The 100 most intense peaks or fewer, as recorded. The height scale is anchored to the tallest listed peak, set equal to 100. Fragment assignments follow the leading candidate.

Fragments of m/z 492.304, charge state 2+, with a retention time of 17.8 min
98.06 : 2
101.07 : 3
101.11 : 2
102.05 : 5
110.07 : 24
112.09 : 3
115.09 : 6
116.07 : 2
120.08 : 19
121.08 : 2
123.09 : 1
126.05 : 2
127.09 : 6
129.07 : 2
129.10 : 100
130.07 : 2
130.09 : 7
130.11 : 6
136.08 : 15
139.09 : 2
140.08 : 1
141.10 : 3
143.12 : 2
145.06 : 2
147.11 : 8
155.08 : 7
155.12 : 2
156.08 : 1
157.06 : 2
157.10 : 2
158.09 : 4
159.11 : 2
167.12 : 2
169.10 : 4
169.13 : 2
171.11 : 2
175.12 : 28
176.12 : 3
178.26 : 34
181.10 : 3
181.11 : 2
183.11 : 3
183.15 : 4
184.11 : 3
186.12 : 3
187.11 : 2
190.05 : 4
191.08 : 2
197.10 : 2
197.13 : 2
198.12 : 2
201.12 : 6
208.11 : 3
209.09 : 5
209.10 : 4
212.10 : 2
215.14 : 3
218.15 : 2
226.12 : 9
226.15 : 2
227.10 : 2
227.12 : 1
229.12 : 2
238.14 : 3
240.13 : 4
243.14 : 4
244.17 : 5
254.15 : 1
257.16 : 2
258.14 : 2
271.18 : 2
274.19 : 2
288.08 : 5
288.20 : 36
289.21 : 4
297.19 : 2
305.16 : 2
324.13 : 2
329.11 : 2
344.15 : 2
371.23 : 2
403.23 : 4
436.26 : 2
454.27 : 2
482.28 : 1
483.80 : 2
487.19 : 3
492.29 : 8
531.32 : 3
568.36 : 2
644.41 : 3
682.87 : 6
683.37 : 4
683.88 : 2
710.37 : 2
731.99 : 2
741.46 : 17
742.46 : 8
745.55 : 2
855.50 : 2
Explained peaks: a1 (101.11), Imm-R-NH3 (112.09), y1-NH3 (158.09), y1 (175.12), y1 isotope (176.12), b2-NH3 (226.12), b2-NH3 isotope (227.12), b2 (243.14), y2-NH3 (271.18), y2 (288.20), y2 isotope (289.21), y6++ (371.23), y3 (403.23), b4-NH3 (436.26), int PLKN[Deamidated] (454.27), y4 (531.32), y5 (644.41), y6 (741.46), y6 isotope (742.46), y7 (855.50)
Best hit: KNPLKN[Deamidated]LR
Assignment confidence: 0.99
Could also be: none found
Modified residues: deamidation on N6
Elemental formula: C43H78N14O12
Monoisotopic mass: 982.5924 Da
Intensity explained: 26%
Bond coverage: 7 of 7
Protein: Large ribosomal subunit protein uL4 (RPL4, P36578)
Protein's organism: Homo sapiens

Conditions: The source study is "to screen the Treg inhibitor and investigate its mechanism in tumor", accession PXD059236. Material from Homo sapiens was analysed. Sample details: strain: HEK293T expressing RUNX1-Clu-Myc; genotype: overexpression of RUNX1-Clu-Myc; treatment: MG132 then Lanatoside C; dose: MG132 5 µM; time: MG132 1 h, then Lanatoside C 6 h. Enzyme used for proteolysis: trypsin. MS2 spectra: HCD, acquired on Orbitrap Fusion Lumos.